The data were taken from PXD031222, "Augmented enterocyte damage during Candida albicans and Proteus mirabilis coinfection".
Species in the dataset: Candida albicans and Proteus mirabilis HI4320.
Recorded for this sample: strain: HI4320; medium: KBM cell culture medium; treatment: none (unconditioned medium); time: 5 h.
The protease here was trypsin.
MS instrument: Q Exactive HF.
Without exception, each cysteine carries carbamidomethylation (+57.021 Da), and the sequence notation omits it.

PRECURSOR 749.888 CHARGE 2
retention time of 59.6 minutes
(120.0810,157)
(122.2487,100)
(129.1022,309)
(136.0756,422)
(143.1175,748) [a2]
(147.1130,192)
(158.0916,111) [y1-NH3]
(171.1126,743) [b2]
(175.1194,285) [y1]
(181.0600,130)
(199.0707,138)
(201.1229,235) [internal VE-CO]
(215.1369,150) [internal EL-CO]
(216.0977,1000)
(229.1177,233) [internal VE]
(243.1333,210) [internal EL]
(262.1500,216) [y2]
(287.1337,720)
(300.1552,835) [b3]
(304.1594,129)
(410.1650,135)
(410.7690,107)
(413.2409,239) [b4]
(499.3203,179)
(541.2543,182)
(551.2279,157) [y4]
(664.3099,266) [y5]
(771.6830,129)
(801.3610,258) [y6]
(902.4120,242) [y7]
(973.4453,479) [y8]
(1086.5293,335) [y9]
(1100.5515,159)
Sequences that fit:
1. AVELLATHLCESR (99%)
Mods: only the fixed ones
Theoretical neutral mass: 1497.7610 Da
Matched intensity: 58%
Backbone bonds with an ion: 10 of 12
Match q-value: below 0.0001
Source protein: GntR-family transcriptional regulator (PMI0404, B4EUY5)